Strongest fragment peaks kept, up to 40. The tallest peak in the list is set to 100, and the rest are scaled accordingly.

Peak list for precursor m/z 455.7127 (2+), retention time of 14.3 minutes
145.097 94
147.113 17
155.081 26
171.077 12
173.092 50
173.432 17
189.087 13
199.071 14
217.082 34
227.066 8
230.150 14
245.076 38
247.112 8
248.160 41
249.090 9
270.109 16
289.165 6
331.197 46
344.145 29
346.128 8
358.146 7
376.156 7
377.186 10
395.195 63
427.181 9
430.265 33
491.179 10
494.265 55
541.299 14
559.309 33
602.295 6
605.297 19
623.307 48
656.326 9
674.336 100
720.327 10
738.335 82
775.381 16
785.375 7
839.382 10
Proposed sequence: ATDEVM(ox)TK (prob. 99%)
Modified residues: oxidation on M6
Calculated monoisotopic mass: 909.4113 Da
Precursor error: -0.6 ppm
Bond coverage: 7 of 7
Species: Clostridioides difficile
Measured neutral mass: 909.411 Da
Residues the ladder does not order: none
Identified fragments:
ion	m/z
y1	147.113
y2	248.160
y3	395.195
y4	494.265
y5	623.307
y6	738.335
y7	839.382
b2	173.092
y2-18	230.150
y3-64	331.197
y3-18	377.186
y4-64	430.265
y5-64	559.309
y5-18	605.297
y6-64	674.336
y6-18	720.327
y7-64	775.381
b2-18	155.081
b3-18	270.109
a2	145.097
int. TD-28	189.087
int. TD-18	199.071
int. TD	217.082
int. DE-18	227.066
int. DE	245.076
int. VM(ox)	247.112
int. M(ox)T	249.090
int. DEV	344.145
int. EVM(ox)-18	358.146
int. EVM(ox)	376.156
int. DEVM(ox)	491.179

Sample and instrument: organism=Clostridioides difficile 630. Recorded for this sample: strain: 630; material: cell lysate; extract: RNA-bait pull-down eluate (streptavidin beads). Protease for the digest: trypsin. Recorded with HCD fragmentation (instrument: Orbitrap Fusion).